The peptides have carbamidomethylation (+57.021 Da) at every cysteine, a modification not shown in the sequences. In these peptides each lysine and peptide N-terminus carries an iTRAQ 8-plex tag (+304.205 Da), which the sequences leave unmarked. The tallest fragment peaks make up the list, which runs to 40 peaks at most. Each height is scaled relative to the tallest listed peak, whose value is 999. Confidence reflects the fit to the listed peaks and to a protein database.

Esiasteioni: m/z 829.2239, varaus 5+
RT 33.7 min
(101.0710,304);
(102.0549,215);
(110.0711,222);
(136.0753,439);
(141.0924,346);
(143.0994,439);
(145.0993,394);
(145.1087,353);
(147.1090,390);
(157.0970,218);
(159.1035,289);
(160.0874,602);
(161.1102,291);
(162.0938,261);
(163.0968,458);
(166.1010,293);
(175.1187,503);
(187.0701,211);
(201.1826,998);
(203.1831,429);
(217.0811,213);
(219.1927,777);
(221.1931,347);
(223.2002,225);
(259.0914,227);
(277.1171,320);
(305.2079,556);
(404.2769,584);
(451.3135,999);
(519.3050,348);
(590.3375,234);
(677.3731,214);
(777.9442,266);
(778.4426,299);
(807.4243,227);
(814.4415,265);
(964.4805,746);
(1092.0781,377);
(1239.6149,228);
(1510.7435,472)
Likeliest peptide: VDASTGEFAGVFESEQPSDTDLGAKDAEEVK with an M+1 precursor
P(correct): 85%
Chemical formula: C158[13C]21H282N43[15N]3O65
Theoretical neutral mass: 4140.0791 Da
Matched intensity: 34%
Bond coverage: 9 of 30
Protein: Photosystem II extrinsic protein O (psbO, B0JTE4)
Protein positions: 234-264
Protein's organism: Microcystis aeruginosa
Order taken from the database: T5-E7, F8-G10, V11-Q16, P17-L22, G23-V30
Peak assignments:
y1: 451.3135
b7: 964.4805
b1: 404.2769
cleaved tag: 305.2079
y15++: 1092.0781
b2: 519.3050
immonium Q: 101.0710
y9++ M+1: 778.4426
y9++: 777.9442
b3: 590.3375
b10: 1239.6149
immonium E: 102.0549
b4: 677.3731

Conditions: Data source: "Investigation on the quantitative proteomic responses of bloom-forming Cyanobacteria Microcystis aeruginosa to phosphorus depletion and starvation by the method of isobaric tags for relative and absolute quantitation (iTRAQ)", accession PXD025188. Biological source: Microcystis aeruginosa. The proteins had been digested by trypsin. Instrument: Q Exactive HF; fragmentation: HCD.